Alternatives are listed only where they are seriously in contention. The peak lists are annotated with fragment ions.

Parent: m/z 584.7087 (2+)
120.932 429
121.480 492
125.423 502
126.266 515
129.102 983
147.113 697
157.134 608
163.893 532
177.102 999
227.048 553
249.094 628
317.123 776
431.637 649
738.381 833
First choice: no peptide assigned

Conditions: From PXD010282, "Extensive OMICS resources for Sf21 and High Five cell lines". Organisms in this study: Spodoptera frugiperda and Trichoplusia ni. Sample conditions: strain: High Five; material: cells; extract: tryptic peptides, high pH reversed-phase prefractionated; method: MaxQuant Andromeda peak list, HCD FTMS. Proteins were digested with trypsin. The peak lists were processed by MaxQuant, which moves fragments of known charge to their 1+ m/z.